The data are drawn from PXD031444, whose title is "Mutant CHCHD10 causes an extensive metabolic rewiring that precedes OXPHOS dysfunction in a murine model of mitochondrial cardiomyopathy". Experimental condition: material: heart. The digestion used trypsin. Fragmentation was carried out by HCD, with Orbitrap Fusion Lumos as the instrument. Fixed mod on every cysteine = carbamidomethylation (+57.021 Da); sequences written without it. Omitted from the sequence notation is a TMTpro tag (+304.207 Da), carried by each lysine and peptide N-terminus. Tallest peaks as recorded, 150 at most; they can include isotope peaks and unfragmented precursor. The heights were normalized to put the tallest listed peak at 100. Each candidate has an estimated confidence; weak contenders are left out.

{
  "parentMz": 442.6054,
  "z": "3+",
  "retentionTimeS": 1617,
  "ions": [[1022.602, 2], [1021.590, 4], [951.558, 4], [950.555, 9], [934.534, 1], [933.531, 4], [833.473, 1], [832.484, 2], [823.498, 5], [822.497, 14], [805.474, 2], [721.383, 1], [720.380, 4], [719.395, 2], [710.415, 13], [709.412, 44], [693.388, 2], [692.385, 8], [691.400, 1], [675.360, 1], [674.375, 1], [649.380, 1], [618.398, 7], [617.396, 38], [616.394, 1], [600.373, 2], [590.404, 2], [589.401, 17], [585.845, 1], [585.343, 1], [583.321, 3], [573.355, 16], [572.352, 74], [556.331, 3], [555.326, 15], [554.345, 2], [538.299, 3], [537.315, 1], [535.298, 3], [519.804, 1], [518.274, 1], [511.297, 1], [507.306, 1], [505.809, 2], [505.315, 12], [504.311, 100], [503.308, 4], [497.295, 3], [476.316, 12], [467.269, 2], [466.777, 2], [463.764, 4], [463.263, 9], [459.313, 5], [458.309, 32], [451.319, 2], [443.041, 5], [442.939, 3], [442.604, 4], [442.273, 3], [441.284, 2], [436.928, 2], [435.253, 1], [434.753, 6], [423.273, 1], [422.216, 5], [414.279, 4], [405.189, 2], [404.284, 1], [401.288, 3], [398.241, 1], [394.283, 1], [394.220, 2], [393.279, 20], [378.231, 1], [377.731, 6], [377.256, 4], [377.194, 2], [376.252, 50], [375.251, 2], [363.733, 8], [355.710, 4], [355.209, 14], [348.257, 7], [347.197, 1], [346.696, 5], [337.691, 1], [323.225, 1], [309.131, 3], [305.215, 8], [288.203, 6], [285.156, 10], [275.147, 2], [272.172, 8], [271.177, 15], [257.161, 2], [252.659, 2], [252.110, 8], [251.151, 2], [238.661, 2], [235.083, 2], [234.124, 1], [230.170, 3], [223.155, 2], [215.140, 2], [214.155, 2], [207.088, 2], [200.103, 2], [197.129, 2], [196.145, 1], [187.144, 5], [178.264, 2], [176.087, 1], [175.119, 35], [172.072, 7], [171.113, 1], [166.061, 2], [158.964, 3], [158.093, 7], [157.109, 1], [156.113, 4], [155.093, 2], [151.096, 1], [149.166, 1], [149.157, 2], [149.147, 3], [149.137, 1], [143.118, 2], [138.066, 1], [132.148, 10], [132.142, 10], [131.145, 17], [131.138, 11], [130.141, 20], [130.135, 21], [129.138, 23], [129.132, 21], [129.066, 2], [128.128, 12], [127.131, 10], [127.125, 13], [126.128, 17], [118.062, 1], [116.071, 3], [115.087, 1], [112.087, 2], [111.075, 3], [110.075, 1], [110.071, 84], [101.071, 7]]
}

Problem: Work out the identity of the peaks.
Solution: imm Q = 101.071; imm H = 110.071; imm H isotope = 111.075; imm R-NH3 = 112.087; tag reporter = 126.128; tag reporter = 127.125; tag reporter = 127.131; tag reporter = 128.128; tag reporter = 129.132; tag reporter = 129.138; tag reporter = 130.135; tag reporter = 130.141; tag reporter = 131.138; tag reporter = 131.145; tag reporter = 132.142; tag reporter = 132.148; int(GI-CO) = 143.118; y1-H2O = 157.109; y1-NH3 = 158.093; int(GI) = 171.113; int(NG) = 172.072; y1 = 175.119; int(IH-CO) = 223.155; int(IH) = 251.151; int(HN) = 252.110; y2-NH3 = 271.177; int(NGI) = 285.156; y2 = 288.203; cleaved tag = 305.215; int(HNG) = 309.131; y6-NH3++ = 346.696; y6-NH3++ isotope = 347.197; a1 = 348.257; y6++ = 355.209; y6++ isotope = 355.710; b1 = 376.252; b1 isotope = 377.256; b4++ = 377.731; b4++ isotope = 378.231; int(NGIL) = 398.241; y3 = 401.288; int(IHNG) = 422.216; b5++ = 434.753; b5++ isotope = 435.253; precursor-NH3+++ = 436.928; precursor+++ = 442.604; precursor+++ isotope = 442.939; y4 = 458.309; y4 isotope = 459.313; b6++ = 463.263; b6++ isotope = 463.764; y8-NH3++ = 467.269; a2 = 476.316; b2 = 504.311; b2 isotope = 505.315; b7-NH3++ = 511.297; b7++ = 519.804; y5-NH3 = 555.326; y5-NH3 isotope = 556.331; y5 = 572.352; y5 isotope = 573.355; a3 = 589.401; a3 isotope = 590.404; b3-NH3 = 600.373; b3 = 617.396; b3 isotope = 618.398; y6-NH3 = 692.385; y6-NH3 isotope = 693.388; y6 = 709.412; y6 isotope = 710.415; y7-NH3 = 805.474; y7 = 822.497; y7 isotope = 823.498; y8-NH3 = 933.531; y8-NH3 isotope = 934.534; y8 = 950.555; y8 isotope = 951.558

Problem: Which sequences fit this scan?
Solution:
#1 AQIHNGILR, confident, 99%

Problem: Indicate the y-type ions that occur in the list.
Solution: y1, y2, y3, y4, y5, y6, y7 and y8.